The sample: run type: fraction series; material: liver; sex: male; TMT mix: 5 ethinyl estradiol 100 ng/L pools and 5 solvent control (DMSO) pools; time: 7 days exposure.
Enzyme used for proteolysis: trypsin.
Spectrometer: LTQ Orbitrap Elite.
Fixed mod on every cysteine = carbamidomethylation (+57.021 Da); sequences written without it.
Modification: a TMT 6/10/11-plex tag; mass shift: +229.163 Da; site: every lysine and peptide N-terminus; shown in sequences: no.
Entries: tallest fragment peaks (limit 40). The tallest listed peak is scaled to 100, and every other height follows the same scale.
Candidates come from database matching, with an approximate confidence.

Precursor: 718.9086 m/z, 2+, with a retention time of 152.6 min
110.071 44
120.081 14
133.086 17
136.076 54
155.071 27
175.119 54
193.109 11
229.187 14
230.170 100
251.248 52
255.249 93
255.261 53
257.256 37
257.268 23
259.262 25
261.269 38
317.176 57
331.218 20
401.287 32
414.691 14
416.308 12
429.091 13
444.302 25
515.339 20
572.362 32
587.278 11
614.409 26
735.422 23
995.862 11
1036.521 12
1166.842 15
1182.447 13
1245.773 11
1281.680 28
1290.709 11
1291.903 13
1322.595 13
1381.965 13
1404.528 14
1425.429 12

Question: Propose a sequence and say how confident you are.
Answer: TLQYWDLLR
Probability: 99%
Alternative assignments: n/a

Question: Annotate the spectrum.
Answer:
- tag ion, 230.170
- imm. Y, 136.076
- y1, 175.119
- y3, 401.287
- b3, 572.362
- b2, 444.302
- b4, 735.422
- b1, 331.218
- a2, 416.308
- b6, 1036.521

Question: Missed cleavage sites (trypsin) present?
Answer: No missed sites.